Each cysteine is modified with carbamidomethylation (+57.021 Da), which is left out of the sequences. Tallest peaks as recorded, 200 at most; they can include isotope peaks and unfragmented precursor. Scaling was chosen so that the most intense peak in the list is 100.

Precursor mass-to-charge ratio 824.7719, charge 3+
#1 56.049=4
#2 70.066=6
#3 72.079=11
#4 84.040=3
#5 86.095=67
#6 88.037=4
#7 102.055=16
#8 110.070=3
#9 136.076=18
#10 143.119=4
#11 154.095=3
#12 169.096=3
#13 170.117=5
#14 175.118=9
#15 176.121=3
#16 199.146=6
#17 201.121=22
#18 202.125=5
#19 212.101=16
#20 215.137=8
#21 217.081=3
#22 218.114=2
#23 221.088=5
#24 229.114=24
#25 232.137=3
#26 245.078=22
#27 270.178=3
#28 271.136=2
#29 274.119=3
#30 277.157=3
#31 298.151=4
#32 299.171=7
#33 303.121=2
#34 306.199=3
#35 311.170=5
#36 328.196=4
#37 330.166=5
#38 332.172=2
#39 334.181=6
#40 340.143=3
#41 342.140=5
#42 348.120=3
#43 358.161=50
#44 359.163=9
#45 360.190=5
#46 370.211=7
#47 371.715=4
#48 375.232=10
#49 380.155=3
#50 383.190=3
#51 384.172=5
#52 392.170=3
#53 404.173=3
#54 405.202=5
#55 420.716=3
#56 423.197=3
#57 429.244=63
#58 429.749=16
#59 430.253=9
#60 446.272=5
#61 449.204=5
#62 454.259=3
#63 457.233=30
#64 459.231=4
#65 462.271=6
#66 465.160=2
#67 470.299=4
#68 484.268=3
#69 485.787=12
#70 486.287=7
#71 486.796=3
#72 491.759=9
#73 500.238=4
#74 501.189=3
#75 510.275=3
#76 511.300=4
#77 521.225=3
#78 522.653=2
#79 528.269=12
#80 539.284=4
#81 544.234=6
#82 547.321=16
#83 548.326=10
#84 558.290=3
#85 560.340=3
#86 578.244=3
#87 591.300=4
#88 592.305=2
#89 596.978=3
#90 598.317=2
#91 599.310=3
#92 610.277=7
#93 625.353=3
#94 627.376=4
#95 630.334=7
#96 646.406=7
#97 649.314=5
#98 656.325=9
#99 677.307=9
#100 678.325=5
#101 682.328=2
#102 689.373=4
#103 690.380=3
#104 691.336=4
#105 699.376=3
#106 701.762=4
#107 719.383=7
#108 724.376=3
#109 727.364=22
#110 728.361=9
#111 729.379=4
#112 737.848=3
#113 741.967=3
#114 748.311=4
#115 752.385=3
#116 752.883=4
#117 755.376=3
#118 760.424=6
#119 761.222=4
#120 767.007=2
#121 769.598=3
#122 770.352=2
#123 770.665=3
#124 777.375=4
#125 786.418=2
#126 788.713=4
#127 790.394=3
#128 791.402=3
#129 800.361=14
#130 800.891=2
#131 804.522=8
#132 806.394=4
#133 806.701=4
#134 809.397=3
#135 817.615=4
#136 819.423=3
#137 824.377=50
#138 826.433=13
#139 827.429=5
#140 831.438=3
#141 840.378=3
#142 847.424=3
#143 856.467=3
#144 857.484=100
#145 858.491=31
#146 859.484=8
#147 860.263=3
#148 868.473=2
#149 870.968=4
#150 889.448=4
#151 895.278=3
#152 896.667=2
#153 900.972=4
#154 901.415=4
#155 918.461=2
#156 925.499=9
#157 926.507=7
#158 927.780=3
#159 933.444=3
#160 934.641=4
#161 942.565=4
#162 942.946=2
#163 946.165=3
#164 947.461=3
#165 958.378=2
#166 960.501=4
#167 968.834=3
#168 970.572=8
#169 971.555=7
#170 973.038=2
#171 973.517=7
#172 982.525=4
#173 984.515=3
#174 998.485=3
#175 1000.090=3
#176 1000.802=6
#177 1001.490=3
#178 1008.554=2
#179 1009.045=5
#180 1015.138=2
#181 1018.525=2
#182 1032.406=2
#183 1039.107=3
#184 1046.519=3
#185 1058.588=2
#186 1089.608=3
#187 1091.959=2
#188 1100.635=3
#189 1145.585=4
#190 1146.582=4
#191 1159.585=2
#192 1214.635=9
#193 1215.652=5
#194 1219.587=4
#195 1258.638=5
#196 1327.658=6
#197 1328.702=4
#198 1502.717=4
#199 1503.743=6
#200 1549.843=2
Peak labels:
y1: 175.118
y3: 375.232
y4: 446.272
y5: 547.321
y7: 760.424
y8: 857.484
y8²⁺: 429.244
y9: 970.572
y9²⁺: 485.787
y11: 1214.635
y18²⁺: 973.038
y19²⁺: 1008.554
b2: 229.114
b3: 358.161
b4: 457.233
b5: 528.269
b6: 656.325
b7: 727.364
b8: 826.433
b9: 925.499
b10: 982.525
b11: 1145.585
b14: 1502.717
y7-H2O²⁺: 371.715
y11-NH3²⁺: 599.310
b8-NH3: 809.397
a2: 201.121
a3: 330.166
internal-VV: 199.146
internal-PN: 212.101
internal-DE-CO: 217.081
internal-DE: 245.078
internal-YI: 277.157
internal-VAQ: 299.171
internal-PNV: 311.170
internal-VAQA: 370.211
internal-GYID: 449.204
internal-YIDE: 521.225
immonium P: 70.066
immonium V: 72.079
immonium L/I: 86.095
immonium E: 102.055
immonium Y: 136.076
a2 isotope: 202.125
b3 isotope: 359.163
y8²⁺ isotope: 429.749
y8²⁺ 2nd isotope: 430.253
y9²⁺ isotope: 486.287
y5 isotope: 548.326
b7 isotope: 728.361
b8 isotope: 827.429
y8 isotope: 858.491
b9 isotope: 926.507
b11 isotope: 1146.582
Best hit: DLEVAQAVVGYIDELPNVTATVR [0.99]
PTMs: none | Matched intensity: 56% | Bonds covered: 18 of 22 | Species: Haloferax mediterranei | Measured neutral mass: 2471.294 Da

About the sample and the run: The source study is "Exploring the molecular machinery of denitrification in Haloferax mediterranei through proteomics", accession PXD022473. The sample derives from Haloferax mediterranei ATCC 33500. Conditions of this sample: strain: R-4 (ATCC 33500); material: membrane fraction (detergent micelles); genotype: wild type; treatment: anaerobic with 50 mM nitrate (denitrifying); time: 6 days anaerobic incubation; medium: 20% salt water with 0.5% yeast extract; extract: Triton X-100 solubilised membrane proteins; method: reversed-phase peptide LC, positive ESI QTOF, Auto MS/MS. Digested with trypsin. The technique used to fragment the peptides was CID.